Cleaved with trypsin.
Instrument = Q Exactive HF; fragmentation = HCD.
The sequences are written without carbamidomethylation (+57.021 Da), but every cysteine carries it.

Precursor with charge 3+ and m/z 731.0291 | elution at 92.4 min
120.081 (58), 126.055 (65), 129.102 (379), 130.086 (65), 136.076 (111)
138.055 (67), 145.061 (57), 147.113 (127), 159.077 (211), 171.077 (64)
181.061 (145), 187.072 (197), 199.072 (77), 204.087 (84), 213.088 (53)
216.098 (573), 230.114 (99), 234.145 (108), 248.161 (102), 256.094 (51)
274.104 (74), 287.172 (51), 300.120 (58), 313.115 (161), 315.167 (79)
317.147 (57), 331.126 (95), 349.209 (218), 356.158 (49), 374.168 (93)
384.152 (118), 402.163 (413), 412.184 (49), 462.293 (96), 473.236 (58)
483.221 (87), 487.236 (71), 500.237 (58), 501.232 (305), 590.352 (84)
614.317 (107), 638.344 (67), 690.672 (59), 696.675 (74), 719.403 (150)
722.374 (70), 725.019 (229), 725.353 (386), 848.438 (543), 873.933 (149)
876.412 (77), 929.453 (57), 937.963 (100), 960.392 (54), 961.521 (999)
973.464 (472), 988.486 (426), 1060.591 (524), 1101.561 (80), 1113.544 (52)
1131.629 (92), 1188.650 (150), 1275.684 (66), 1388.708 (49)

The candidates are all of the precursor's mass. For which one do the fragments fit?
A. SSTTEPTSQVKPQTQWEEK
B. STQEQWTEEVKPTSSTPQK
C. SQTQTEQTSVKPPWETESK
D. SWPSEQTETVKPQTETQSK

SQTQTEQTSVKPPWETESK (C). Looking at matched b and y ions, we get 1 for A, 3 for B, 12 for C and 2 for D.

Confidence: 99%
Ions assigned: 147.113 y(1) +K; 234.145 y(2) +S; 876.412 y(7); 973.464 y(8) +P; 487.236 y(8)²⁺; 1101.561 y(9) +K; 1388.708 y(12) +TSV; 873.933 y(15)²⁺ +TEQ; 937.963 y(16)²⁺ +Q; 988.486 y(17)²⁺ +T; 216.098 b(2) +SQ; 317.147 b(3) +T; 129.102 y(1)-H2O; 130.086 y(1)-NH3; 929.453 y(16)-NH3²⁺; 199.072 b(2)-NH3; 300.120 b(3)-NH3; 725.019 precursor-H2O³⁺; 725.353 precursor-NH3³⁺
Likely co-fragmented peptide: DASGAVIEEQITTK, charge 2, m/z 731.38; its peaks: 187.072 b(2); 248.161 y(2); 274.104 b(3); 331.126 b(4); 349.209 y(3); 402.163 b(5); 462.293 y(4); 501.232 b(6); 590.352 y(5); 614.317 b(7); 848.438 y(7); 961.521 y(8); 1060.591 y(9); 1113.544 b(11); 1131.629 y(10); 1188.650 y(11); 1275.684 y(12)